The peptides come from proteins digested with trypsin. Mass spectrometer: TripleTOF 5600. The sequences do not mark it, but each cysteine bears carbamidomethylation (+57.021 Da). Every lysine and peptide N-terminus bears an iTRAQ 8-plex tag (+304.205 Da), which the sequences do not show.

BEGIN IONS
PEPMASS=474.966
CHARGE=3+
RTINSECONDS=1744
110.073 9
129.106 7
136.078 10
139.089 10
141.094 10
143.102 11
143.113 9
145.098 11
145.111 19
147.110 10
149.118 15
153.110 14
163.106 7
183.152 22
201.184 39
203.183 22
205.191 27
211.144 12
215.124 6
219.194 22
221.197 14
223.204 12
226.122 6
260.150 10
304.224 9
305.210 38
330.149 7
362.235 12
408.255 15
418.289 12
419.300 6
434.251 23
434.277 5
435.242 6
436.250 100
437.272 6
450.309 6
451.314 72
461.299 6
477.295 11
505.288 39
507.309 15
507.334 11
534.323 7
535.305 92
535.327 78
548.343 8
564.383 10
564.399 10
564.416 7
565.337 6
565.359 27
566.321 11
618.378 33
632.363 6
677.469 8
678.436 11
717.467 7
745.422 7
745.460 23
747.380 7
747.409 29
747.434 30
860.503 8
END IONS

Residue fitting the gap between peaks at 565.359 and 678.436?
Between the peaks lies a gap of 113.077, matching leucine or isoleucine (L/I), for which the residue mass is 113.084.

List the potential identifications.
MVPLLNK 99%

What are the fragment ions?
305.210 tag ion | 408.255 a1 | 436.250 b1 | 451.314 y1 | 507.334 a2 | 535.327 b2 | 548.343 y2-NH3 | 565.359 y2 | 632.363 b3 | 678.436 y3 | 745.460 b4

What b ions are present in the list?
b1, b2, b3 and b4.

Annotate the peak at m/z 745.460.
The peak at m/z 745.460 belongs to b4, i.e. the first 4 residues (MVPL), charge 1+.